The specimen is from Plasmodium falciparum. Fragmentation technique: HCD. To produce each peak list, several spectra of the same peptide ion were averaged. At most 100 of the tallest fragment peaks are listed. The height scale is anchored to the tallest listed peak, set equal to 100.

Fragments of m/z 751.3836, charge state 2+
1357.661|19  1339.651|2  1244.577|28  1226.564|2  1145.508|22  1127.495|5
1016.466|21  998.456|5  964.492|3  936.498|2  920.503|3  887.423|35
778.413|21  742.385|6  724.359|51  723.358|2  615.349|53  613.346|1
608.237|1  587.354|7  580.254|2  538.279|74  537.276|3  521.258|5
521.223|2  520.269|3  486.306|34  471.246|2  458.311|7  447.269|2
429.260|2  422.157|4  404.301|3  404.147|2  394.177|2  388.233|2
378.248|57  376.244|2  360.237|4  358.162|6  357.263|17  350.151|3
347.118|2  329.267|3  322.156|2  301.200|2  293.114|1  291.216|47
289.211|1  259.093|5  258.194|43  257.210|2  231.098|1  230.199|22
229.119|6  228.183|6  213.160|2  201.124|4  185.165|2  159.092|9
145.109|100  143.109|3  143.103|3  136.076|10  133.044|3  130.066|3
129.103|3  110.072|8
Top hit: (+144.10)-IVEEYWC(+57.02)SK(+144.10)
Assignment confidence: 99%
Molecular formula: C63[13C]6H104N14[15N]2O19S
Theoretical neutral mass: 1500.7526 Da
Intensity explained: 89%
Cleavages seen: 8 of 8
Residues the ladder does not order: none
Peak labels: 291.216 y1; 378.248 y2; 538.279 y3; 724.359 y4; 887.423 y5; 1016.466 y6; 1145.508 y7; 1244.577 y8; 258.194 b1; 357.263 b2; 486.306 b3; 615.349 b4; 778.413 b5; 964.492 b6; 360.237 y2-H2O; 520.269 y3-H2O; 998.456 y6-H2O; 1127.495 y7-H2O; 1226.564 y8-H2O; 230.199 a1; 329.267 a2; 458.311 a3; 587.354 a4; 936.498 a6; 742.385 prec-H2O++; 201.124 internal-VE-CO; 229.119 internal-VE; 231.098 internal-EE-CO; 259.093 internal-EE; 293.114 internal-EY; 322.156 internal-YW-CO; 347.118 internal-WC(+57.02); 350.151 internal-YW; 358.162 internal-VEE; 404.147 internal-EEY-H2O; 422.157 internal-EEY; 521.223 internal-VEEY; 608.237 internal-EEYW; 133.044 immonium C(cam); 136.076 immonium Y; 159.092 immonium W; 145.109 cleaved tag